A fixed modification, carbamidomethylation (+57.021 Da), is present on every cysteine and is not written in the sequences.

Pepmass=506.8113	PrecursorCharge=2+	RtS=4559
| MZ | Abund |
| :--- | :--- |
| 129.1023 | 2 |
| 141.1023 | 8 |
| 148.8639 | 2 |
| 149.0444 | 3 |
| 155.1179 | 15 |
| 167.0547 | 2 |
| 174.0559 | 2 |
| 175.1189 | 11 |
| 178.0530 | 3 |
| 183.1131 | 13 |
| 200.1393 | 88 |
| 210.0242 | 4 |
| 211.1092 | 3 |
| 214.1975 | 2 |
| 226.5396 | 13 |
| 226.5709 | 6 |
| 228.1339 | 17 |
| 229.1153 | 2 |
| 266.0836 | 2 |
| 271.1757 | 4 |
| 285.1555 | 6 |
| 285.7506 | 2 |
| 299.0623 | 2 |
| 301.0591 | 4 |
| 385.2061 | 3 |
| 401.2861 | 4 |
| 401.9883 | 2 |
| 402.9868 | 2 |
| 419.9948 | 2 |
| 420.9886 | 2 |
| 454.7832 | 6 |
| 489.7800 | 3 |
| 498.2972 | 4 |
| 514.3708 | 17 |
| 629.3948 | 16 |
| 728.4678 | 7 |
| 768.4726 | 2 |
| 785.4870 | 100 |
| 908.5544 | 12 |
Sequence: NIGVDILLR
ID confidence: 99%
Modifications: none; Molecular formula: C45H81N13O13; Explained intensity: 70%; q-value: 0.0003; Source protein: Elongation factor G (JM64_07730, A0A172T4E6); Location: 250-258; Residues whose order the peaks leave open: N1-I2
Fragment annotation:
175.1189 → y1
200.1393 → a2
211.1092 → b2-NH3
228.1339 → b2
271.1757 → y2-NH3
285.1555 → b3
385.2061 → int. IGVD
401.2861 → y3
498.2972 → precursor-NH3^2
514.3708 → y4
629.3948 → y5
728.4678 → y6
785.4870 → y7

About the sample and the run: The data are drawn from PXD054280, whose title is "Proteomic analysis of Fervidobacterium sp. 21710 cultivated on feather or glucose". Sample details: organism: Fervidobacterium sp; strain: DSM 21710; genome: CP126500. Enzyme used for proteolysis: trypsin. Acquisition instrument: Orbitrap Exploris 480.